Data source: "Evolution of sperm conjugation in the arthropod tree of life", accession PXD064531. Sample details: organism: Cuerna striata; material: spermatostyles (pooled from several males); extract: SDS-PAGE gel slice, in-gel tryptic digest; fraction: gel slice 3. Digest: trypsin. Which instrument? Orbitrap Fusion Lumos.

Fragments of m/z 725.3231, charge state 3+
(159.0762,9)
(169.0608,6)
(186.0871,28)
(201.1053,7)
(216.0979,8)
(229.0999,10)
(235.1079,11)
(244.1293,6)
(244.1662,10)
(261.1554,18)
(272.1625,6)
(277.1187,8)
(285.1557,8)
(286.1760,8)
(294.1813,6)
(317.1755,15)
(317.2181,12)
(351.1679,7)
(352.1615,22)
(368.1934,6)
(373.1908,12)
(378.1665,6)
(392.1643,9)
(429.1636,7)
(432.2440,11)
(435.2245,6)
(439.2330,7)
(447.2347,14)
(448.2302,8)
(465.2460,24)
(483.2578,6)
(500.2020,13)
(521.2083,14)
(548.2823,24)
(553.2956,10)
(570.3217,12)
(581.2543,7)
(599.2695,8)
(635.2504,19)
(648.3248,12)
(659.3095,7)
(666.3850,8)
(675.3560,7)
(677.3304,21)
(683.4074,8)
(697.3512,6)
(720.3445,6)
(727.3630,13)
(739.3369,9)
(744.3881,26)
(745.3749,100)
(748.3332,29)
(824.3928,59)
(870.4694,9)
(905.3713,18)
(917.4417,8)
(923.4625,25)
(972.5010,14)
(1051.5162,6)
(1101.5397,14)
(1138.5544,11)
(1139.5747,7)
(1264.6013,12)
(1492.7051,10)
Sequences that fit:
* SALGMSNDEMSQVFETWNK 99%
PTMs: none | Chemical formula: C92H140N24O33S2 | Error: +0.9 ppm | Intensity explained: 32% | Bonds covered: 11 of 18 | Precursor neutral mass: 2172.947 Da | Residues the ladder does not order: S1-A2, G4-E9, N18-K19
Fragment annotation: 261.1554: y2+; 447.2347: y3+; 548.2823: y4+; 677.3304: y5+; 824.3928: y6+; 923.4625: y7+; 1051.5162: y8+; 1138.5544: y9+; 159.0762: b2+; 272.1625: b3+; 905.3713: b9+; 244.1293: y2-NH3+; 659.3095: y5-H2O+; 748.3332: y12-H2O++; 244.1662: a3+; 373.1908: internal ALGM; 378.1665: internal FET